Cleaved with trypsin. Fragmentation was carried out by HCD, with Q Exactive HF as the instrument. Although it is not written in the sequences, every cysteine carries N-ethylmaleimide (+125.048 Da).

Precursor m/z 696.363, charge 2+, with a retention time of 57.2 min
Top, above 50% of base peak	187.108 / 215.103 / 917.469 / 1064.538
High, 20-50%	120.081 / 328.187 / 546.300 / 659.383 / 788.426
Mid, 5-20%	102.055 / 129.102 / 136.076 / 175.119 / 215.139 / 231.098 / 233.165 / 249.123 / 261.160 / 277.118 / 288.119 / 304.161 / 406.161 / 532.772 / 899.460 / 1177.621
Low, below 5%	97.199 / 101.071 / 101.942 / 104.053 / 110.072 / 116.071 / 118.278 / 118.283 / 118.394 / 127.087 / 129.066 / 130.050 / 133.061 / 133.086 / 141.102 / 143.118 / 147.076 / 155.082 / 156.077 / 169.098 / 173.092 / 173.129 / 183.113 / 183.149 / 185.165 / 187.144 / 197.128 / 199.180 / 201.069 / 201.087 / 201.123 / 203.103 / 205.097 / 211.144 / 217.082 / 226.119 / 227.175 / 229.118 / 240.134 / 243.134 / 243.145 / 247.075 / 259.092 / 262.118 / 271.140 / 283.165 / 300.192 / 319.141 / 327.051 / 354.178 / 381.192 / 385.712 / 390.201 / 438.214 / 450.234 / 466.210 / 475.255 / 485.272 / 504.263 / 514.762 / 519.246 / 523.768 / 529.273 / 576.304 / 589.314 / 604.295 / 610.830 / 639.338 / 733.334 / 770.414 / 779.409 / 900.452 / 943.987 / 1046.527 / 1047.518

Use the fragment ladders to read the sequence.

The precursor at m/z 696.363 with charge 2+ has a neutral mass of 1390.711 Da.

From a start of water plus a proton (19.018), the y ions read from the C-terminal end:
y1 175.119: +156.101 = R
y2 304.161: +129.042 = E
y? 546.300: +242.139 = possibly E + L/I, or K + N
y? 659.383: +113.083 = L/I
y? 788.426: +129.043 = E
y? 917.469: +129.043 = E
y? 1064.538: +147.069 = F
y? 1177.621: +113.083 = L/I
From the last y ion to the whole peptide (MH+): 214.10 = possibly D + V

b-ion series, N-terminus onward, starting at 1.007 (a proton):
b2 215.103: +214.096 = possibly D + V
b3 328.187: +113.084 = L/I
b4 475.255: +147.068 = F
b5 604.295: +129.040 = E
b6 733.334: +129.039 = E

Putting the steps together: {214.096}LFEEL{242.139}ER. This is not a full sequence. I and L are not distinguished.

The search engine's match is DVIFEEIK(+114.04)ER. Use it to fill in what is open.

- DV: calculated 214.095, observed 214.096
- K(+114.04): calculated 242.138, observed 242.139
Its calculated mass is 1390.709 Da, and the precursor gives 1390.711.

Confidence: almost certain
Assignments: 1064.54 is y(7), 215.10 is b(2), 917.47 is y(6), 187.11 is a(2), 788.43 is y(5), 328.19 is b(3), 659.38 is y(4), 120.08 is immonium F, 546.30 is y(3), 1177.62 is y(8), 233.17 is internal IF-CO, 261.16 is internal IF, 175.12 is y(1), 277.12 is internal FE, 304.16 is y(2), 532.77 is y(7) 2+, 215.14 is internal EI-CO, 231.10 is internal EE-CO, 249.12 is internal FE-CO, 899.46 is y(6)-H2O, 406.16 is internal FEE, 102.06 is immonium E, 589.31 is y(8) 2+, 475.26 is b(4), 243.13 is internal EI, 390.20 is internal IFE, 770.41 is y(5)-H2O, 519.25 is internal IFEE, 1047.52 is y(7)-NH3, 450.23 is y(6)-H2O 2+, 300.19 is a(3), 259.09 is internal EE, 1046.53 is y(7)-H2O, 733.33 is b(6), 604.30 is b(5), 529.27 is y(3)-NH3, 385.71 is y(5)-H2O 2+, 485.27 is internal EIK(+114.04), 576.30 is a(5), 523.77 is y(7)-H2O 2+